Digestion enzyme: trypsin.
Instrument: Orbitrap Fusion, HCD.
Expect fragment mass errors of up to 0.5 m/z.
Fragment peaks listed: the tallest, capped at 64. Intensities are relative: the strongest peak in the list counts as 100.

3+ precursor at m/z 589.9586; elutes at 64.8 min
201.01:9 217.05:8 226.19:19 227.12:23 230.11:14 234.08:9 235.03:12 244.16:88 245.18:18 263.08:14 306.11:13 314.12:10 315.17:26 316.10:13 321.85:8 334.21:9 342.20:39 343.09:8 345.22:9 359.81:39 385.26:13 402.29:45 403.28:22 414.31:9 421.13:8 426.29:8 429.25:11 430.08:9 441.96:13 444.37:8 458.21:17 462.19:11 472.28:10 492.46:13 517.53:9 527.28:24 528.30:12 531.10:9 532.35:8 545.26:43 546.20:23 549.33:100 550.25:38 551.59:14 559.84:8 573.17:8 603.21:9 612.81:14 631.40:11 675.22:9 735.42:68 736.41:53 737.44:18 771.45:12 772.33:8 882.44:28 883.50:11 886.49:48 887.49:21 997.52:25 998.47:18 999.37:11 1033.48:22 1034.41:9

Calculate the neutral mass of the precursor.
1766.854 Da. Working: subtract the proton mass 1.00728 from the m/z, then multiply by 3.

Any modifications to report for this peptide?
The answer is no.

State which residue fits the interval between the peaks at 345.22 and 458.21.
Between the peaks lies a gap of 112.99, matching leucine or isoleucine (L/I), for which the residue mass is 113.08.

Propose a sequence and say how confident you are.
TKDLSPEDFWFSAPK (almost certain)

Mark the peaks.
y5: 549.33
y2: 244.16
y6: 735.42
b8: 886.49
y4: 402.29
b5: 545.26
y5 isotope: 550.25
y7: 882.44
y3: 315.17
y8: 997.52
b5-H2O: 527.28
y2-NH3: 227.12
b9: 1033.48
b8 isotope: 887.49
y2-H2O: 226.19
y8 isotope: 998.47
b4: 458.21
b2: 230.11
y7++: 441.96
b7: 771.45
y7 isotope: 883.50
b9++: 517.53
b3: 345.22
b9 isotope: 1034.41
b6++: 321.85

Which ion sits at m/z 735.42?
m/z 735.42 is y6: the last 6 residues (WFSAPK), charge 1+.

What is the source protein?
Phosphatidylinositol 3,4,5-trisphosphate 3-phosphatase and protein-tyrosine-phosphatase PTEN2A (PTEN2A, Q9LT75), residues 370 to 384; the same sequence is also encoded elsewhere (other genes: 1).